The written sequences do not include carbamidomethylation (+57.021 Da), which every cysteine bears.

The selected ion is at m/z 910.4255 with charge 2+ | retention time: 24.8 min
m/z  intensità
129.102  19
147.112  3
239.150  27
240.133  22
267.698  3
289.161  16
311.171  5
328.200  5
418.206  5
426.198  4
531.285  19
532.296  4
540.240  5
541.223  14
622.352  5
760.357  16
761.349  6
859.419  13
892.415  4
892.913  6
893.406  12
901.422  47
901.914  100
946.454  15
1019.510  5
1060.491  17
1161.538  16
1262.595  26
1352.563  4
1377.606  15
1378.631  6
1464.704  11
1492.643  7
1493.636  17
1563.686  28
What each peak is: 289.161 (y2 +NR); 418.206 (y3 +E); 531.285 (y4 +L); 859.419 (y7 +VND); 946.454 (y8 +S); 1161.538 (y10 +TN); 1262.595 (y11 +T); 1377.606 (y12 +D); 1492.643 (y13 +D); 1563.686 (y14 +A); 328.200 (b3 +QKA); 760.357 (b7); 1060.491 (b10 +NSV); 239.150 (b2-H2O); 240.133 (b2-NH3); 311.171 (b3-NH3); 426.198 (b4-NH3); 540.240 (b5-H2O); 541.223 (b5-NH3); 901.422 (precursor-H2O++); 901.914 (precursor-NH3++)
Putative peptide: QKADDTTNSVNDLENR
Reliability: very strong
Alternative assignments: none found
Calculated monoisotopic mass: 1818.8344 Da
Explained intensity: 80%
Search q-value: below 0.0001
Protein: Laminin subunit beta-2 (100123956, A0A7M7H7N2)
Residues: 1658-1673
Neutral mass: 1818.836 Da
Order not shown by the fragments: Q1-K2, N11-D12, N15-R16

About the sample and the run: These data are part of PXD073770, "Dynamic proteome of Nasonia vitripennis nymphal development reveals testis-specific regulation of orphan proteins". The sample analysed here came from Nasonia vitripennis. The protease used was trypsin. The experiment used Q Exactive HF as its mass spectrometer.